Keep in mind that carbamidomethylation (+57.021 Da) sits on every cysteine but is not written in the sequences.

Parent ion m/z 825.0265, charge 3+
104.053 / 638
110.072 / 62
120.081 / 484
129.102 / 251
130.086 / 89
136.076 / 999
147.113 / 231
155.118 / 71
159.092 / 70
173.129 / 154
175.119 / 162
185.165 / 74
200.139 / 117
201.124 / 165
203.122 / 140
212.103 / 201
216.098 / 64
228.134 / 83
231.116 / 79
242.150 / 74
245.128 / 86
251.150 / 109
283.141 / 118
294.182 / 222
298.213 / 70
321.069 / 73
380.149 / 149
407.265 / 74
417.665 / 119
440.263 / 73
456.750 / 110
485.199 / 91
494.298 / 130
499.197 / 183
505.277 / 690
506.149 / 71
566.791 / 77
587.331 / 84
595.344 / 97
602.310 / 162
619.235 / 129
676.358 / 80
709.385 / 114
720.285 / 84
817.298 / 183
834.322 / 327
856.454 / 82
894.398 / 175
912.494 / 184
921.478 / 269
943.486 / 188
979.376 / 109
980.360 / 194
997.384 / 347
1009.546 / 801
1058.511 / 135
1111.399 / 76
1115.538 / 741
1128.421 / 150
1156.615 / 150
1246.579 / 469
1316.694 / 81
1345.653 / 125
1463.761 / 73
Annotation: 136.076 -> imm Y; 1115.538 -> y10; 104.053 -> imm M; 120.081 -> imm F; 1246.579 -> y11; 997.384 -> b9; 834.322 -> b8; 129.102 -> y1-H2O; 147.113 -> y1; 294.182 -> y2; 980.360 -> b9-NH3; 943.486 -> y8; 817.298 -> b8-NH3; 201.124 -> int SL; 173.129 -> int SL-CO; 1128.421 -> b10; 203.122 -> int MV-CO; 1058.511 -> y9; 494.298 -> y4; 619.235 -> b5; 1345.653 -> y12; 200.139 -> int NL-CO; 709.385 -> y6; 979.376 -> b9-H2O; 595.344 -> y5; 130.086 -> y1-NH3; 720.285 -> b6; 228.134 -> int NL; 856.454 -> y7; 231.116 -> int MV; 1111.399 -> b10-NH3; 407.265 -> y3; 321.069 -> b2; 506.149 -> b4; 216.098 -> int NT
Sequences that fit:
1. CCANLTGGYMVMGDSFNTSLFK (secure)
Mods: only the fixed ones
Precursor error: -0.2 ppm
Bond coverage: 18 of 21
From protein: Protein transport protein Sec23B (SEC23B, Q15437)
Protein positions: 364-385
Taxon: Homo sapiens
Order taken from the database: A3-N4

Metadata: The sample comes from Homo sapiens. Conditions of this sample: material: bladder tissue; method: LC-MS/MS, Q Exactive HF. The sample was digested using trypsin. How were the ions fragmented? By HCD.